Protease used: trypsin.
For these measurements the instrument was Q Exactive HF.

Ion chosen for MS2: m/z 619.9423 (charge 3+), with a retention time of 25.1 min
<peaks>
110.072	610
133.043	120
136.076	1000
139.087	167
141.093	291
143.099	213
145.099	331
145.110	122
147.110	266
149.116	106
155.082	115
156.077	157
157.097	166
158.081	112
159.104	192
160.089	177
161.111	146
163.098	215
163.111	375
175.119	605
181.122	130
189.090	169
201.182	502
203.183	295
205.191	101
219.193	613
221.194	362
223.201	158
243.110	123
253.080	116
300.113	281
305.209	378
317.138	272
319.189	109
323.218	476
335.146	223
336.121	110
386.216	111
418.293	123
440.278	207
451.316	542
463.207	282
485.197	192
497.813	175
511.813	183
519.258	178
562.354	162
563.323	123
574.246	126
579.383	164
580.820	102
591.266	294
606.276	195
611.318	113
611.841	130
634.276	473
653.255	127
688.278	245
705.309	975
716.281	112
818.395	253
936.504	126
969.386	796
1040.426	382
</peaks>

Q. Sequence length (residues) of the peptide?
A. Length: 15 residues.

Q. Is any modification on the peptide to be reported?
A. Yes, the peptide is modified: carbamidomethylation on C1 and carbamidomethylation on C14.

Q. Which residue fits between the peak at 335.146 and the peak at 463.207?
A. Delta = 128.061; match: glutamine (Q) (residue mass 128.059).

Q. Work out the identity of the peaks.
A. imm. Y at 136.076, y(5) at 705.309, b(8) at 969.386, y(1) at 175.119, b(5) at 634.276, b(9) at 1040.426, y(4) at 591.266, y(3) at 463.207, b(2)-NH3 at 300.113, b(2) at 317.138, y(6) at 818.395, y(5)-NH3 at 688.278, y(2) at 335.146, a(5) at 606.276, b(8) 2+ at 485.197, PGYYGD internal at 653.255, y(4)-NH3 at 574.246, a(1) at 133.043, YGD internal at 336.121

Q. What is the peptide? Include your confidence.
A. C(cam)RPGYYGDALNQQC(cam)R
Posterior probability: 0.99
Competing matches: -

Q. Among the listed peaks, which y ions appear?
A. y1, y2, y3, y4, y5 and y6.

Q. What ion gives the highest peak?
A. m/z 136.076 is assigned as imm. Y, that is, the immonium ion of tyrosine.